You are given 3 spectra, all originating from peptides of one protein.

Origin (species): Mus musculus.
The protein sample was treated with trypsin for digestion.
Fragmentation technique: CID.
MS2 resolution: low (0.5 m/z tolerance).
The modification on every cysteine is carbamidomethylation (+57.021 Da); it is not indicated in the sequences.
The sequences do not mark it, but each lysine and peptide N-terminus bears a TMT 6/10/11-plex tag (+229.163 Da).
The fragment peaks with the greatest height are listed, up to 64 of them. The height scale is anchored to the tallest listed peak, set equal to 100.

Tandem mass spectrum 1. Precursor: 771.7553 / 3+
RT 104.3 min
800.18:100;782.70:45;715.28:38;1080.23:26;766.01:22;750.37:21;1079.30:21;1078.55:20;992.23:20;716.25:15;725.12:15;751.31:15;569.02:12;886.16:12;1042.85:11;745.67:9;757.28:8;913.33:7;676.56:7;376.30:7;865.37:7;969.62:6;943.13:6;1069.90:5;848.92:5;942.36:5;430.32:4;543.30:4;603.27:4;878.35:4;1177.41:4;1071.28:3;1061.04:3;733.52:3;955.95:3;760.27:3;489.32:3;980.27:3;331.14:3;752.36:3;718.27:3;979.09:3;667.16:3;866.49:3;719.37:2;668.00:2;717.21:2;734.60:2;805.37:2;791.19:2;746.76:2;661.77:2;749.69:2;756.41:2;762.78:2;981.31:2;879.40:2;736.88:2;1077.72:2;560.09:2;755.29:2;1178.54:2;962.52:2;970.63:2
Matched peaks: 376.30 = y1 | 489.32 = y2 | 603.27 = y3 | 750.37 = y4 | 865.37 = y5 | 569.02 = y7++ | 718.27 = y10++ | 800.18 = y11++ | 886.16 = y13++ | 942.36 = y14++ | 992.23 = y15++ | 331.14 = b1 | 430.32 = b2 | 543.30 = b3 | 715.28 = b5 | 878.35 = b6 | 1177.41 = b9 | 725.12 = b11++ | 782.70 = b12++ | 969.62 = b15++ | 766.01 = precursor-H2O+++ | 716.25 = b5 M+1 | 866.49 = y5 M+1 | 879.40 = b6 M+1 | 1178.54 = b9 M+1
Sequence: TVIGDYLGERDDFNIK, probability 0.99

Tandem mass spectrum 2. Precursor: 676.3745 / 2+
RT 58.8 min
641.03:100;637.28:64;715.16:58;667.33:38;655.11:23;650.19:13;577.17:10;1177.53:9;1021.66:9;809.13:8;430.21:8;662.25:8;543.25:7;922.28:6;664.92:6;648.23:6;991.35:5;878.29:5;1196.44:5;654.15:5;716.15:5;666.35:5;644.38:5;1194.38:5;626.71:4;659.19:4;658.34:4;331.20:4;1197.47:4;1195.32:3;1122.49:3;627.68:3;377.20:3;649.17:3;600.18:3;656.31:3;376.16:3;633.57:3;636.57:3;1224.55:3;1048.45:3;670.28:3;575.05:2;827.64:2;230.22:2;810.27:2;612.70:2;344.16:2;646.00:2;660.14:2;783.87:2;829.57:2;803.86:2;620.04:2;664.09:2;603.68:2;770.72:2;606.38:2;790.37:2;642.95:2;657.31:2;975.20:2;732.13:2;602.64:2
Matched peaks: 637.28 = y5 | 809.13 = y7 | 922.28 = y8 | 1021.66 = y9 | 331.20 = b1 | 430.21 = b2 | 543.25 = b3 | 600.18 = b4 | 715.16 = b5 | 878.29 = b6 | 991.35 = b7 | 1048.45 = b8 | 1177.53 = b9 | 667.33 = precursor-H2O++ | 716.15 = b5 M+1 | 810.27 = y7 M+1
Sequence: TVIGDYLGER, probability 0.99

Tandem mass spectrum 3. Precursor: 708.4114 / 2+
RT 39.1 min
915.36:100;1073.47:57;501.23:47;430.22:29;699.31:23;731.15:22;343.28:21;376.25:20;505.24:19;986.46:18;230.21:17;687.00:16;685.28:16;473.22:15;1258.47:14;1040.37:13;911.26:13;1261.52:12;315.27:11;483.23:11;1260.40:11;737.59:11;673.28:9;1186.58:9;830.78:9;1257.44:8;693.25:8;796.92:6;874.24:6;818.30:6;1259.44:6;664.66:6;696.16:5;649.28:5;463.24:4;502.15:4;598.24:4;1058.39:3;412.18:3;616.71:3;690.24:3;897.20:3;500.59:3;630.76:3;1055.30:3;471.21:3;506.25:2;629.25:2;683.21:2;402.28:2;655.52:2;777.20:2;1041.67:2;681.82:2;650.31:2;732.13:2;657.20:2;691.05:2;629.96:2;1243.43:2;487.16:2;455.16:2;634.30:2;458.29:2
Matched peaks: 376.25 = y1 | 505.24 = y2 | 634.30 = y3 | 818.30 = y5 | 915.36 = y6 | 986.46 = y7 | 1073.47 = y8 | 343.28 = b1 | 430.22 = b2 | 501.23 = b3 | 598.24 = b4 | 685.28 = b5 | 1040.37 = b8 | 412.18 = b2-H2O | 483.23 = b3-H2O | 315.27 = a1 | 402.28 = a2 | 473.22 = a3 | 699.31 = precursor-H2O++ | 502.15 = b3 M+1 | 506.25 = y2 M+1
Sequence: ISAPSPEEK, probability 0.99

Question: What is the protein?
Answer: Cytohesin-3 (Cyth3, O08967).

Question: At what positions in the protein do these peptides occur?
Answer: TVIGDYLGER (114-123), TVIGDYLGERDDFNIK (114-129), ISAPSPEEK (360-368).

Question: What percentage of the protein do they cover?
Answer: Covered: 25 of 399 residues = 6%.